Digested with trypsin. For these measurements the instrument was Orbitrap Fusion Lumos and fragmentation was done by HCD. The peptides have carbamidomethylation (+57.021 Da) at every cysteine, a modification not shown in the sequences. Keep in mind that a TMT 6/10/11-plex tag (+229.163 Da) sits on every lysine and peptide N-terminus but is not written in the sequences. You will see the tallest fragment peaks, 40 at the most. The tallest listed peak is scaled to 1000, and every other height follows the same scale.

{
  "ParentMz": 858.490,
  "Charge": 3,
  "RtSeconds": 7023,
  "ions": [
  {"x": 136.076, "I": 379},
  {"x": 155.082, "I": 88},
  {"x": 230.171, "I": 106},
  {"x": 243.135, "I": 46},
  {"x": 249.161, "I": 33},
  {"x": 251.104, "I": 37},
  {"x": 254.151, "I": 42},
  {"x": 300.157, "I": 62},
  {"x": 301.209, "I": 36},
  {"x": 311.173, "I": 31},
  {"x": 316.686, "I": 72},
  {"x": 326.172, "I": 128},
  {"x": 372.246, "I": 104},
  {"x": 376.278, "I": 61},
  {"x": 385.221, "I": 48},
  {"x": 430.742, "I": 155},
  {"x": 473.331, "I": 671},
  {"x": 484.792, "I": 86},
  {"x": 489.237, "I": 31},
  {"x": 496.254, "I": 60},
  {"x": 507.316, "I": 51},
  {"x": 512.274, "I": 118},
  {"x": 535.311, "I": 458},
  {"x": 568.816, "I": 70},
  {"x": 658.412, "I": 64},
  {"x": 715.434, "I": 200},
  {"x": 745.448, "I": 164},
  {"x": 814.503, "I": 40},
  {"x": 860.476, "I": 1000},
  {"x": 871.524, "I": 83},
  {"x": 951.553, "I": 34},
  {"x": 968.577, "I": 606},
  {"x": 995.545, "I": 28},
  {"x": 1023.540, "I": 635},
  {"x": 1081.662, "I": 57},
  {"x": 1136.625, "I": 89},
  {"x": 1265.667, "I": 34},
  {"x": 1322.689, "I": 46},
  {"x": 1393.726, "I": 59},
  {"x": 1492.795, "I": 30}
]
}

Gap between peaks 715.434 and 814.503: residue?
The observed gap, 99.069, agrees with the residue mass of valine (V), 99.068.

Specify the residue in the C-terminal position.
Lysine (K)

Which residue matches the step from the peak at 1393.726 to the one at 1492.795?
Gap of 99.069 observed, consistent with residue mass 99.068 for valine (V).

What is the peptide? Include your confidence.
AAYPIDYIEGAVIPGVGGQPK
Probability correct: 99%

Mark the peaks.
| m/z | ion |
|---|---|
| 860.48 | b6 |
| 473.33 | y2 |
| 1023.54 | b7 |
| 968.58 | y8 |
| 535.31 | b3 |
| 136.08 | imm Y |
| 715.43 | y5 |
| 745.45 | b5 |
| 326.17 | int(PID) |
| 230.17 | intact tag |
| 372.25 | b2 |
| 1136.63 | b8 |
| 155.08 | int(PG) |
| 484.79 | y8^2 |
| 871.52 | y7 |
| 658.41 | y4 |
| 300.16 | int(IEG) |
| 376.28 | y1 |
| 496.25 | int(PGVGGQ) |
| 1393.73 | b11 |
| 1081.66 | y9 |
| 507.32 | a3 |
| 243.14 | int(IE) |
| 1322.69 | b10 |
| 254.15 | int(PGV) |
| 814.50 | y6 |
| 301.21 | b1 |
| 1265.67 | b9 |
| 951.55 | y8-NH3 |
| 489.24 | int(YPID) |
| 311.17 | int(PGVG) |
| 1492.80 | b12 |
| 995.55 | a7 |

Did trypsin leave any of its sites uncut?
No missed sites.

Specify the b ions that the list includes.
b1, b2, b3, b5, b6, b7, b8, b9, b10, b11 and b12.